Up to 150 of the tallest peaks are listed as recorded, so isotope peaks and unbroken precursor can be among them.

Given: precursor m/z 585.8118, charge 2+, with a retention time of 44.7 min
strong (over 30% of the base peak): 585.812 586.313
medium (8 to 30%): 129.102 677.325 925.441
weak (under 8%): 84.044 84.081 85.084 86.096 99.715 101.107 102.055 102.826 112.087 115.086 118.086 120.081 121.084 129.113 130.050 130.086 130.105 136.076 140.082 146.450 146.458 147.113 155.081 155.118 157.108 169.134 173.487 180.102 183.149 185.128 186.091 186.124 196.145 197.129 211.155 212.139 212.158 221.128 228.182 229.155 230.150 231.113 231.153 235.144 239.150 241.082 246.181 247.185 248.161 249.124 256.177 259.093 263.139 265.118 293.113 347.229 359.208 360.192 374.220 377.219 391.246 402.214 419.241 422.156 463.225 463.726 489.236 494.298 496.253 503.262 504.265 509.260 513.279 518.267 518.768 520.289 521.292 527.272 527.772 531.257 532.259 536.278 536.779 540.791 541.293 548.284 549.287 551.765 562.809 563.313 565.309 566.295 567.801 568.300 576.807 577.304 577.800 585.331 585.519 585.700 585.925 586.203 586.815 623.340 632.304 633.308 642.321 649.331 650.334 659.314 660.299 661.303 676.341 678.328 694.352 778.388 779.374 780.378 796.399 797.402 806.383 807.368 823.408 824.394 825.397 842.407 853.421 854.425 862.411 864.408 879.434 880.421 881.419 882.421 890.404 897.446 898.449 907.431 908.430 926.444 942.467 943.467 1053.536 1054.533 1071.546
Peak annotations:
ion	m/z
y(1)	118.086
y(2)	246.181
y(3)	347.229
y(4)	494.298
y(5)	623.340
b(2)	256.177
b(3)	419.241
b(4)	548.284
b(5)	677.325
b(6)	824.394
b(7)	925.441
b(7)++	463.225
b(8)	1053.536
b(8)++	527.272
y(2)-NH3	229.155
b(2)-NH3	239.150
b(3)-NH3	402.214
b(4)-NH3	531.257
b(5)-H2O	659.314
b(5)-NH3	660.299
b(6)-H2O	806.383
b(6)-NH3	807.368
b(7)-H2O	907.431
b(8)-H2O++	518.267
a(1)	129.113
a(2)	228.182
a(3)	391.246
a(4)	520.289
a(5)	649.331
a(6)	796.399
a(7)	897.446
p-H2O++	576.807
p++	585.812
int(TK-H2O)	212.139
int(FT-CO)	221.128
int(TK)	230.150
int(FT-H2O)	231.113
int(VY-CO)	235.144
int(EE-H2O)	241.082
int(FT)	249.124
int(EE)	259.093
int(VY)	263.139
int(YE-CO)	265.118
int(YE)	293.113
int(FTK-H2O)	359.208
int(FTK)	377.219
int(YEE)	422.156
immonium E-H2O	84.044
immonium K-NH3	84.081
immonium K	101.107
immonium E	102.055
immonium R-NH3	112.087
immonium F	120.081
immonium Y	136.076
immonium K-NH3 isotope	85.084
immonium F isotope	121.084
int(TK) isotope	231.153
y(2) isotope	247.185
b(7)++ isotope	463.726
b(8)-H2O++ isotope	518.768
a(4) isotope	521.292
b(8)++ isotope	527.772
b(4)-NH3 isotope	532.259
b(4) isotope	549.287
p-H2O++ isotope	577.304
p++ isotope	586.313
p++ 2nd isotope	586.815
a(5) isotope	650.334
b(5)-NH3 isotope	661.303
b(5) isotope	678.328
a(6) isotope	797.402
b(6) isotope	825.397
a(7) isotope	898.449
b(7)-H2O isotope	908.430
b(7) isotope	926.444
b(8) isotope	1054.533
Likeliest peptide: RVYEEFTKV
Confidence in the match: 99%
Elemental formula: C54H83N13O16; Error: +0.8 ppm; Matched intensity: 83%; Bonds covered: 7 of 8; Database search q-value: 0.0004; Species: Homo sapiens; Neutral mass: 1169.609 Da; Order not shown by the fragments: R1-V2

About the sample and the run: Taxon: Homo sapiens. Sample conditions: run type: fraction series; strain: SK-N-MC expressing HLA-A*02:01; material: cells; health: Ewing sarcoma; treatment: interferon gamma; dose: 100 IU/mL; time: 24 h; extract: HLA class I peptides (bb7.2 immunoprecipitation); fraction: 7. No protease was used to prepare these peptides. For these measurements the instrument was Orbitrap Fusion and fragmentation was done by HCD.